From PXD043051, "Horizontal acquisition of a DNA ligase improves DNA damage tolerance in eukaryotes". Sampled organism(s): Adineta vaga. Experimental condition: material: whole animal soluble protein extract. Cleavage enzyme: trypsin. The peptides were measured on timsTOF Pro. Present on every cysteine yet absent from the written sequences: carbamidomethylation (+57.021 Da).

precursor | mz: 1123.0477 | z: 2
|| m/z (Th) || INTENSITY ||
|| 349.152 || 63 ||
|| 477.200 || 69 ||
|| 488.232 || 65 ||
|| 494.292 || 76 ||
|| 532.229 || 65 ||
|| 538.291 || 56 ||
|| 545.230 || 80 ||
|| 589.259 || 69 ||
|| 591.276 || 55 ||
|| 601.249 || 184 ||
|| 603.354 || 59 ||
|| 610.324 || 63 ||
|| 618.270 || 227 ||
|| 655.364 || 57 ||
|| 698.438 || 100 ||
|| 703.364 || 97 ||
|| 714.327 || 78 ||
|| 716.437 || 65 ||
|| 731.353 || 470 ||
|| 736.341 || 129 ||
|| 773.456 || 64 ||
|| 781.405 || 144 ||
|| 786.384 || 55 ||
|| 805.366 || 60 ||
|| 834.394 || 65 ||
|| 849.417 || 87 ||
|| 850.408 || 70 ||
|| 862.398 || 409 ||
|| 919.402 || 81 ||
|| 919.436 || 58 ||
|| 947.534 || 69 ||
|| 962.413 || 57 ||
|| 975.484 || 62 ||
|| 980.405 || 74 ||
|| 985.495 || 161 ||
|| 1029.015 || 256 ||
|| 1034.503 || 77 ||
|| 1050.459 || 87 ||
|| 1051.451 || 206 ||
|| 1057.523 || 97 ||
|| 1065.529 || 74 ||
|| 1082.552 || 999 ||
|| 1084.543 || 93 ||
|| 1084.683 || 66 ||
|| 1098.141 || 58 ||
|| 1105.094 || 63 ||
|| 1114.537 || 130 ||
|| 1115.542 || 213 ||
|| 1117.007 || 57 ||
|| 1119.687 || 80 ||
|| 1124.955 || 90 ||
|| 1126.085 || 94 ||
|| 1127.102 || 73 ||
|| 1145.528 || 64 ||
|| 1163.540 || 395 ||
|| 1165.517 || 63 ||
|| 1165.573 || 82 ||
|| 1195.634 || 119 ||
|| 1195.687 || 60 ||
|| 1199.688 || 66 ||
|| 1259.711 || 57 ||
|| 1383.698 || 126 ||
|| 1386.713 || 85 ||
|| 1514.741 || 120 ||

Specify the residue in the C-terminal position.
That is lysine (K).

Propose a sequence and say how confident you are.
MGPFGQIMGMIPGFGTEFISK [99%]

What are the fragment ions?
494.292 y4 | 589.259 internal PGFGTE | 601.249 b6-NH3 | 618.270 b6 | 703.364 a7 | 714.327 b7-NH3 | 731.353 b7 | 781.405 y7 | 834.394 a8 | 862.398 b8 | 919.402 b9 | 985.495 y9 | 1029.015 y19²⁺ | 1050.459 b10 | 1057.523 y20²⁺ | 1065.529 y10-NH3 | 1082.552 y10 | 1114.537 precursor-NH3²⁺ | 1145.528 b11-H2O | 1163.540 b11 | 1195.634 y11 | 1383.698 y13 | 1514.741 y14

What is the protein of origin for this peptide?
Signal recognition particle 54 kDa protein (EDS130_LOCUS18280, A0A814REX9, Adineta ricciae), residues 342 to 362; the same sequence is also encoded elsewhere (other genes: 5).

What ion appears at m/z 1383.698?
m/z 1383.698 corresponds to y13, i.e. the last 13 residues (GMIPGFGTEFISK), charge 1+.

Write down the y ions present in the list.
y4, y7, y9, y10, y11, y13, y14, y19 and y20.